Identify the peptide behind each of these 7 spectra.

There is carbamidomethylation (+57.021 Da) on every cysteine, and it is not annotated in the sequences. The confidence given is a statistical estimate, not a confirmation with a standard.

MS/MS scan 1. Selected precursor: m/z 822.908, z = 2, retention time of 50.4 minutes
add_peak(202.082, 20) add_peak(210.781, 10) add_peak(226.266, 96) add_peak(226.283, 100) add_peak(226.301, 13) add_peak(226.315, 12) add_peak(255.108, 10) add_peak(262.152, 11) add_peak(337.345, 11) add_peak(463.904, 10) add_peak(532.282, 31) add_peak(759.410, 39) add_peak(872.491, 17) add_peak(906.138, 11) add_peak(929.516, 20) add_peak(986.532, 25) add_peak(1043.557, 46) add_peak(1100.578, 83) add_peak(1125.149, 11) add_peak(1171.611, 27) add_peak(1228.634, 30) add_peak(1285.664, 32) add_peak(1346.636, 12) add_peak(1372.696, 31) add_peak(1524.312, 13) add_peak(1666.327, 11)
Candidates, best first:
#1 GGSASGGAGGGGLGGLGGGVSR | high
Assigned peaks:
add_peak(202.082, 20) [b3] add_peak(210.781, 10) [n/a] add_peak(226.266, 96) [n/a] add_peak(226.283, 100) [n/a] add_peak(226.301, 13) [n/a] add_peak(226.315, 12) [n/a] add_peak(255.108, 10) [b4-H2O] add_peak(262.152, 11) [y2] add_peak(337.345, 11) [n/a] add_peak(463.904, 10) [n/a] add_peak(532.282, 31) [y6] add_peak(759.410, 39) [y9] add_peak(872.491, 17) [y10] add_peak(906.138, 11) [n/a] add_peak(929.516, 20) [y11] add_peak(986.532, 25) [y12] add_peak(1043.557, 46) [y13] add_peak(1100.578, 83) [y14] add_peak(1125.149, 11) [n/a] add_peak(1171.611, 27) [y15] add_peak(1228.634, 30) [y16] add_peak(1285.664, 32) [y17] add_peak(1346.636, 12) [n/a] add_peak(1372.696, 31) [y18] add_peak(1524.312, 13) [n/a] add_peak(1666.327, 11) [n/a]

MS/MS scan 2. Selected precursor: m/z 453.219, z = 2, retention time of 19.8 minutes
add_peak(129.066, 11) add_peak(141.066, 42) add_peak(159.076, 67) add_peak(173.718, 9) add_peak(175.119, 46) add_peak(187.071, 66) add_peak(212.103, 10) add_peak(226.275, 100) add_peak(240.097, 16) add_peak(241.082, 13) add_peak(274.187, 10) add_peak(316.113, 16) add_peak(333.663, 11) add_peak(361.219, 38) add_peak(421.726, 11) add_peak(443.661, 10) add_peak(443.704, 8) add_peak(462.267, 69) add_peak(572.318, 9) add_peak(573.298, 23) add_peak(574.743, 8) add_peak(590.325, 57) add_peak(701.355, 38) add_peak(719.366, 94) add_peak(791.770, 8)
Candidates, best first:
#1 GEEQTSVR | high
Assigned peaks:
add_peak(129.066, 11) [n/a] add_peak(141.066, 42) [n/a] add_peak(159.076, 67) [a2] add_peak(173.718, 9) [n/a] add_peak(175.119, 46) [y1] add_peak(187.071, 66) [b2] add_peak(212.103, 10) [n/a] add_peak(226.275, 100) [n/a] add_peak(240.097, 16) [n/a] add_peak(241.082, 13) [n/a] add_peak(274.187, 10) [y2] add_peak(316.113, 16) [b3] add_peak(333.663, 11) [n/a] add_peak(361.219, 38) [y3] add_peak(421.726, 11) [n/a] add_peak(443.661, 10) [n/a] add_peak(443.704, 8) [n/a] add_peak(462.267, 69) [y4] add_peak(572.318, 9) [y5-H2O] add_peak(573.298, 23) [y5-NH3] add_peak(574.743, 8) [n/a] add_peak(590.325, 57) [y5] add_peak(701.355, 38) [y6-H2O] add_peak(719.366, 94) [y6] add_peak(791.770, 8) [n/a]

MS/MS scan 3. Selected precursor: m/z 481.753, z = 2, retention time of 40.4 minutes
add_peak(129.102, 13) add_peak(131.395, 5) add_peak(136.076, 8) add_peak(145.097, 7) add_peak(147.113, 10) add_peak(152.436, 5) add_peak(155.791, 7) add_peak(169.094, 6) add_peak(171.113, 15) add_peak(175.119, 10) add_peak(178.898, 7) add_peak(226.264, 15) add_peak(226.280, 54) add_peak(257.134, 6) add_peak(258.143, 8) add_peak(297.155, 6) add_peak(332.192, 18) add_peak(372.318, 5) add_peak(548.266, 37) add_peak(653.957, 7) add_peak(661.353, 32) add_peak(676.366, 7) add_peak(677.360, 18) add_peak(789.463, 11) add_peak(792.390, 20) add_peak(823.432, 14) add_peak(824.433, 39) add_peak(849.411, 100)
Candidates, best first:
#1 IGMLSEGQK | high
Assigned peaks:
add_peak(129.102, 13) [y1-H2O] add_peak(131.395, 5) [n/a] add_peak(136.076, 8) [n/a] add_peak(145.097, 7) [n/a] add_peak(147.113, 10) [y1] add_peak(152.436, 5) [n/a] add_peak(155.791, 7) [n/a] add_peak(169.094, 6) [n/a] add_peak(171.113, 15) [b2] add_peak(175.119, 10) [n/a] add_peak(178.898, 7) [n/a] add_peak(226.264, 15) [n/a] add_peak(226.280, 54) [n/a] add_peak(257.134, 6) [n/a] add_peak(258.143, 8) [y2-NH3] add_peak(297.155, 6) [n/a] add_peak(332.192, 18) [y3] add_peak(372.318, 5) [n/a] add_peak(548.266, 37) [y5] add_peak(653.957, 7) [n/a] add_peak(661.353, 32) [y6] add_peak(676.366, 7) [n/a] add_peak(677.360, 18) [n/a] add_peak(789.463, 11) [n/a] add_peak(792.390, 20) [y7] add_peak(823.432, 14) [n/a] add_peak(824.433, 39) [n/a] add_peak(849.411, 100) [y8]

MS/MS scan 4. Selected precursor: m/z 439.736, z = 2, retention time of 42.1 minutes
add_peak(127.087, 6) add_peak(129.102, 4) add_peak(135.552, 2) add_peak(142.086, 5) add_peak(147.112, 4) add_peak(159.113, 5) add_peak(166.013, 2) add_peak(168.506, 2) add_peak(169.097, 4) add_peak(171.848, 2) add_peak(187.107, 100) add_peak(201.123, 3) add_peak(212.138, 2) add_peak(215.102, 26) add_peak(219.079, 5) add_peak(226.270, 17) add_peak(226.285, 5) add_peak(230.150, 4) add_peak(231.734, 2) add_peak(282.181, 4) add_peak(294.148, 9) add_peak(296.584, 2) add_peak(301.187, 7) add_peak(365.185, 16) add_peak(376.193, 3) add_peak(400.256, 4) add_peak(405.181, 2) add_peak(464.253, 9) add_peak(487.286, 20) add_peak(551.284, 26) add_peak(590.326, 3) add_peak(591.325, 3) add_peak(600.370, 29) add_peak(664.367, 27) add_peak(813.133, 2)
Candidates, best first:
#1 DVISVAM[Oxidation]K | high
Assigned peaks:
add_peak(127.087, 6) [n/a] add_peak(129.102, 4) [y1-H2O] add_peak(135.552, 2) [n/a] add_peak(142.086, 5) [n/a] add_peak(147.112, 4) [y1] add_peak(159.113, 5) [n/a] add_peak(166.013, 2) [n/a] add_peak(168.506, 2) [n/a] add_peak(169.097, 4) [n/a] add_peak(171.848, 2) [n/a] add_peak(187.107, 100) [a2] add_peak(201.123, 3) [IS internal] add_peak(212.138, 2) [n/a] add_peak(215.102, 26) [b2] add_peak(219.079, 5) [AM[Oxidation] internal] add_peak(226.270, 17) [n/a] add_peak(226.285, 5) [n/a] add_peak(230.150, 4) [y2-CH4SO] add_peak(231.734, 2) [n/a] add_peak(282.181, 4) [n/a] add_peak(294.148, 9) [y2] add_peak(296.584, 2) [n/a] add_peak(301.187, 7) [y3-CH4SO] add_peak(365.185, 16) [y3] add_peak(376.193, 3) [n/a] add_peak(400.256, 4) [y4-CH4SO] add_peak(405.181, 2) [SVAM[Oxidation] internal] add_peak(464.253, 9) [y4] add_peak(487.286, 20) [y5-CH4SO] add_peak(551.284, 26) [y5] add_peak(590.326, 3) [n/a] add_peak(591.325, 3) [n/a] add_peak(600.370, 29) [y6-CH4SO] add_peak(664.367, 27) [y6] add_peak(813.133, 2) [n/a]

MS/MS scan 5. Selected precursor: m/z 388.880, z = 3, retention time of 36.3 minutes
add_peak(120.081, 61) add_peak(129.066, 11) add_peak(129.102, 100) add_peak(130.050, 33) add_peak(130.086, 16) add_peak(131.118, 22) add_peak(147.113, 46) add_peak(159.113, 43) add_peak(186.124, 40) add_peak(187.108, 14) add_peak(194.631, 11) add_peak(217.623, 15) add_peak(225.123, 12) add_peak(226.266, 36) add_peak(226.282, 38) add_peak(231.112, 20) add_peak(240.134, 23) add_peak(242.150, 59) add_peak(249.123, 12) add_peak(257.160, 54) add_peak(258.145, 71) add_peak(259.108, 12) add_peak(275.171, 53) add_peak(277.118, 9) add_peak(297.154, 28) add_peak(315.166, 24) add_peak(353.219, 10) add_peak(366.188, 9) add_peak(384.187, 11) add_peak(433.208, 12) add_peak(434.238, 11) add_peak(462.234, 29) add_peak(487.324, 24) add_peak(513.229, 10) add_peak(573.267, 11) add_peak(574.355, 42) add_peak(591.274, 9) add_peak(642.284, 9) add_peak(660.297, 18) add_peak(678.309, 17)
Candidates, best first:
#1 GKEFESVIQK | high
Assigned peaks:
add_peak(120.081, 61) [imm. F] add_peak(129.066, 11) [n/a] add_peak(129.102, 100) [y1-H2O] add_peak(130.050, 33) [n/a] add_peak(130.086, 16) [y1-NH3] add_peak(131.118, 22) [n/a] add_peak(147.113, 46) [y1] add_peak(159.113, 43) [SV-CO internal] add_peak(186.124, 40) [b2] add_peak(187.108, 14) [SV internal] add_peak(194.631, 11) [y3++] add_peak(217.623, 15) [n/a] add_peak(225.123, 12) [n/a] add_peak(226.266, 36) [n/a] add_peak(226.282, 38) [n/a] add_peak(231.112, 20) [n/a] add_peak(240.134, 23) [n/a] add_peak(242.150, 59) [IQ internal] add_peak(249.123, 12) [EF-CO internal] add_peak(257.160, 54) [y2-H2O] add_peak(258.145, 71) [y2-NH3] add_peak(259.108, 12) [EF-H2O internal] add_peak(275.171, 53) [y2] add_peak(277.118, 9) [EF internal] add_peak(297.154, 28) [b3-H2O] add_peak(315.166, 24) [b3] add_peak(353.219, 10) [n/a] add_peak(366.188, 9) [n/a] add_peak(384.187, 11) [n/a] add_peak(433.208, 12) [n/a] add_peak(434.238, 11) [a4] add_peak(462.234, 29) [b4] add_peak(487.324, 24) [y4] add_peak(513.229, 10) [n/a] add_peak(573.267, 11) [b5-H2O] add_peak(574.355, 42) [y5] add_peak(591.274, 9) [b5] add_peak(642.284, 9) [n/a] add_peak(660.297, 18) [b6-H2O] add_peak(678.309, 17) [b6]

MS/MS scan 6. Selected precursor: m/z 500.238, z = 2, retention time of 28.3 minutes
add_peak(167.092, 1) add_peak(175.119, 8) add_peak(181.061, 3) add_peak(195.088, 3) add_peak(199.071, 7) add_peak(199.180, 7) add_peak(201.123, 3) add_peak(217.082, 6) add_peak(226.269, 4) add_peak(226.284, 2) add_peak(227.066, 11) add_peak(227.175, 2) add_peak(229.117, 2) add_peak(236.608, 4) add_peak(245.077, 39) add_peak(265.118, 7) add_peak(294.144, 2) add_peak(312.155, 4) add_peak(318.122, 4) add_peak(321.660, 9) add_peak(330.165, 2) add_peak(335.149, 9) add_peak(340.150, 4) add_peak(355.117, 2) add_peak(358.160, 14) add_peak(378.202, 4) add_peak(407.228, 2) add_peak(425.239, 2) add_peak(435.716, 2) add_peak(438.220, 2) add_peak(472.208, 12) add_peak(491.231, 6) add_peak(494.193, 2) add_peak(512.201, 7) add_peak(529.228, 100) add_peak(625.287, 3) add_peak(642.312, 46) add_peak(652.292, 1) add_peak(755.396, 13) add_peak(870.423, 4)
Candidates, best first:
#1 EDLIGHCR | high
Assigned peaks:
add_peak(167.092, 1) [GH-CO internal] add_peak(175.119, 8) [y1] add_peak(181.061, 3) [n/a] add_peak(195.088, 3) [GH internal] add_peak(199.071, 7) [n/a] add_peak(199.180, 7) [LI-CO internal] add_peak(201.123, 3) [DL-CO internal] add_peak(217.082, 6) [a2] add_peak(226.269, 4) [n/a] add_peak(226.284, 2) [n/a] add_peak(227.066, 11) [b2-H2O] add_peak(227.175, 2) [LI internal] add_peak(229.117, 2) [DL internal] add_peak(236.608, 4) [n/a] add_peak(245.077, 39) [b2] add_peak(265.118, 7) [y4++] add_peak(294.144, 2) [n/a] add_peak(312.155, 4) [n/a] add_peak(318.122, 4) [y2-NH3] add_peak(321.660, 9) [y5++] add_peak(330.165, 2) [a3] add_peak(335.149, 9) [y2] add_peak(340.150, 4) [b3-H2O] add_peak(355.117, 2) [GHC internal] add_peak(358.160, 14) [b3] add_peak(378.202, 4) [y6++] add_peak(407.228, 2) [n/a] add_peak(425.239, 2) [n/a] add_peak(435.716, 2) [y7++] add_peak(438.220, 2) [n/a] add_peak(472.208, 12) [y3] add_peak(491.231, 6) [precursor-H2O++] add_peak(494.193, 2) [n/a] add_peak(512.201, 7) [y4-NH3] add_peak(529.228, 100) [y4] add_peak(625.287, 3) [y5-NH3] add_peak(642.312, 46) [y5] add_peak(652.292, 1) [n/a] add_peak(755.396, 13) [y6] add_peak(870.423, 4) [y7]

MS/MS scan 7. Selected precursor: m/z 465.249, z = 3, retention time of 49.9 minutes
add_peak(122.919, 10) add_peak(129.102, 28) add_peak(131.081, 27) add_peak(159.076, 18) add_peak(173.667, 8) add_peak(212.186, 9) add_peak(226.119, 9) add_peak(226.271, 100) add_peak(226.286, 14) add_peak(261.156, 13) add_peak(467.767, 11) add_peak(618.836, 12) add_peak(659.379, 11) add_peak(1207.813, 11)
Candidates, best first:
#1 ASATEFKGDLLNK | fairly high
Assigned peaks:
add_peak(122.919, 10) [n/a] add_peak(129.102, 28) [y1-H2O] add_peak(131.081, 27) [y2++] add_peak(159.076, 18) [b2] add_peak(173.667, 8) [n/a] add_peak(212.186, 9) [n/a] add_peak(226.119, 9) [n/a] add_peak(226.271, 100) [n/a] add_peak(226.286, 14) [n/a] add_peak(261.156, 13) [y2] add_peak(467.767, 11) [y8++] add_peak(618.836, 12) [n/a] add_peak(659.379, 11) [y6] add_peak(1207.813, 11) [n/a]

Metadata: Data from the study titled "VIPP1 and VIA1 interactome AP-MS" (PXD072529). Organisms in this study: Synechocystis sp. PCC 6803 and Chlamydomonas reinhardtii. The study identifies interaction partners of the chloroplast protein VIA1 and the thylakoid remodelling factor VIPP1, using FLAG and anti-VIPP1 co-immunoprecipitation with mass spectrometry in Chlamydomonas reinhardtii under standard and high light, in wild type and via1 backgrounds, with bead-only or untagged controls. A FLAG IP of a tagged VIA1 ortholog in Synechocystis sp. PCC 6803 tests conservation. Digitonin lysis, anti-VIPP1 (Protein A Dynabeads) or anti-FLAG M2 immunoprecipitation, SDS-PAGE, in-gel reduction, alkylation and trypsin digestion; nano-LC C18 with Orbitrap Exploris 480 FAIMS DDA or Orbitrap Astral DIA. The sample: extract: co-immunoprecipitation eluate, in-gel trypsin digest. The protease here was trypsin. Fragmentation technique: HCD.